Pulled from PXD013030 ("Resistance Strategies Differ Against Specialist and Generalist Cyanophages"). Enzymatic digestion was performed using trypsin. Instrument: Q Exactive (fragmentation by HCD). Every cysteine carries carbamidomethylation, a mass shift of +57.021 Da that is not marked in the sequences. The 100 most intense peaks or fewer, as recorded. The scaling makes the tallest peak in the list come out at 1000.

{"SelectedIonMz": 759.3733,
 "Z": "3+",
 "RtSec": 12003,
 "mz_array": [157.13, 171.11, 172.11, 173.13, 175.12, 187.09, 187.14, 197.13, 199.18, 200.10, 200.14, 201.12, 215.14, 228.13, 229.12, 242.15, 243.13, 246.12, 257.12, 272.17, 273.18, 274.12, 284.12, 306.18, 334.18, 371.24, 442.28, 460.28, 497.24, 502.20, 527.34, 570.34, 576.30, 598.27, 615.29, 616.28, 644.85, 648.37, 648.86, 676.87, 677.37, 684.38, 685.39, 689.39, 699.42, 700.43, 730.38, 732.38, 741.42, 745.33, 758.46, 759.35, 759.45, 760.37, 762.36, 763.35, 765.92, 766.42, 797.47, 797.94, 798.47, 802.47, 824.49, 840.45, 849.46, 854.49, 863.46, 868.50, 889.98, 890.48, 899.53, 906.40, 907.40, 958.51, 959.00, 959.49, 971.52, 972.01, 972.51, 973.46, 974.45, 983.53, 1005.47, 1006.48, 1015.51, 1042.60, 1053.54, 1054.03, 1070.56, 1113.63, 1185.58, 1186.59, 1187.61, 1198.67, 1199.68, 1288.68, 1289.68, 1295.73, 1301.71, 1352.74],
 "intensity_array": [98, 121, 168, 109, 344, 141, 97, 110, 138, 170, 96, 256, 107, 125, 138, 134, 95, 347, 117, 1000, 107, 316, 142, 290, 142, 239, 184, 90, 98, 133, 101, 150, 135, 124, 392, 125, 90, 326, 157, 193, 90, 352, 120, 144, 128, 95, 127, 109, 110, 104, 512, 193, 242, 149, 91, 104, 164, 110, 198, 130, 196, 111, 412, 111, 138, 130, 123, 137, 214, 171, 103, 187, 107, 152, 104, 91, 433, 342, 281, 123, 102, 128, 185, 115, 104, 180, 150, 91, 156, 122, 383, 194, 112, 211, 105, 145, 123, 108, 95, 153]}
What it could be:
1. [+42.0106]-AAGM[+15.9949]NLFQTVDSDALNQAVPR, 50%
2. another sequence or form, 50%
Fragment annotation:
m/z 175.12: y1
m/z 272.17: y2
m/z 273.18: y2 iso1
m/z 334.18: y6-NH3^2+
m/z 371.24: y3
m/z 442.28: y4
m/z 570.34: y5
m/z 598.27: b6-H2O
m/z 616.28: b6
m/z 684.38: y6
m/z 685.39: y6 iso1
m/z 745.33: b7-H2O
m/z 763.35: b7
m/z 797.47: y7
m/z 798.47: y7 iso1
m/z 868.50: y8
m/z 974.45: b9-H2O
m/z 983.53: y9
m/z 1053.54: y10-NH3
m/z 1070.56: y10
m/z 1185.58: y11
m/z 1186.59: y11 iso1